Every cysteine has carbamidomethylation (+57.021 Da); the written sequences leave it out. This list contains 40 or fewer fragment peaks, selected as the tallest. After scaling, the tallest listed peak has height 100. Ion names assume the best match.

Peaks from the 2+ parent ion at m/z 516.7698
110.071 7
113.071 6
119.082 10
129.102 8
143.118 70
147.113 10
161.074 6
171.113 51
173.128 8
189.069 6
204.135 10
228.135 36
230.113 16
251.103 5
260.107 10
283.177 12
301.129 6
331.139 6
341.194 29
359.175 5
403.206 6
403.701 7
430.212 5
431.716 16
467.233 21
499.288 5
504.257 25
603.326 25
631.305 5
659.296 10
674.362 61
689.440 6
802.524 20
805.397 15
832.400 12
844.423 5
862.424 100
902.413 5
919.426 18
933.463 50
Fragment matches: {"imm(H)": 110.07, "y1-18": 129.10, "a2": 143.12, "y1": 147.11, "internal-GM-28": 161.07, "b2": 171.11, "internal-GM": 189.07, "y2": 204.14, "b3": 228.14, "internal-AGM": 260.11, "internal-YH": 301.13, "y3": 341.19, "b4": 359.18, "y7^2": 403.21, "b5": 430.21, "y8^2": 431.72, "y9^2": 467.23, "y4": 504.26, "y5": 603.33, "y6": 674.36, "y7": 805.40, "y8": 862.42, "y9": 933.46}
Possible peptides:
1. VAGMAVYHGK	near certain, 99%
Mods: none
Molecular formula: C46H73N13O12S
Mass error: +2.7 ppm
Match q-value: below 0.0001
Protein match: E3 ubiquitin-protein ligase NEDD4 (Nedd4, P46935)
Residues whose order the peaks leave open: none

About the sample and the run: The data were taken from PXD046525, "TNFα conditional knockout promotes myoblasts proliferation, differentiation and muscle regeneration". Sample species: Mus musculus. Nuclear/cytoplasmic protein kit extraction, sonication, acetone precipitation, trypsin digestion, DTT/IAA; nanoLC (EASY-nLC 1200, 25 cm C18, 90 min gradient) on Orbitrap Exploris 480 with FAIMS (-45/-65 V), DDA top-25 HCD. Cleavage enzyme: trypsin. Fragment spectra were generated by HCD and measured on Orbitrap Exploris 480.